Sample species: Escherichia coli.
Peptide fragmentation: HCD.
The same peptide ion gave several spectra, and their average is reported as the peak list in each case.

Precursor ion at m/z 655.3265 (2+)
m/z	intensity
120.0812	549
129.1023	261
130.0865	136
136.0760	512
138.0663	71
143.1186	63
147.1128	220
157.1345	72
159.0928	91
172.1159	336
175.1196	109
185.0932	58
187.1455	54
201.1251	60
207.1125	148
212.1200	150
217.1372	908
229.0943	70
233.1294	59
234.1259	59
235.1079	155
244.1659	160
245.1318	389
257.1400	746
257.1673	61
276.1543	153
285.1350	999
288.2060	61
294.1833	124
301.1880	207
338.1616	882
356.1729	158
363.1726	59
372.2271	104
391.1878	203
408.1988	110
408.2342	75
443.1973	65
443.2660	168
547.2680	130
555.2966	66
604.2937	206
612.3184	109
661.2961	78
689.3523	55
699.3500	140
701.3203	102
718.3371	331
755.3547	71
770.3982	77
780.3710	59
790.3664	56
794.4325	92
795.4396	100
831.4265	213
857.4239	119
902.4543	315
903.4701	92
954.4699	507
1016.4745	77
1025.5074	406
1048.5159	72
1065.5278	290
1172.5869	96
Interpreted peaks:
y(1) +K	147.1128
y(2) +E	276.1543
y(3) +D	391.1878
y(5) +GV	547.2680
y(6) +G	604.2937
y(7) +N	718.3371
y(8) +I	831.4265
y(9) +A	902.4543
y(10) +Y	1065.5278
b(2) +ML	245.1318
b(3) +Y	408.1988
y(1)-H2O	129.1023
y(1)-NH3	130.0865
y(7)-NH3	701.3203
y(10)-NH3	1048.5159
b(10)-H2O	1016.4745
a(2)	217.1372
NGG internal	229.0943
imm(Y)	136.0760
y(9) isotope	903.4701
Interpretation: MLYAINGGVDEK (99%)
Mods: none | Monoisotopic mass: 1308.6384 Da | Share of listed intensity explained: 38% | Bond coverage: 9 of 11 | Protein's organism: Escherichia coli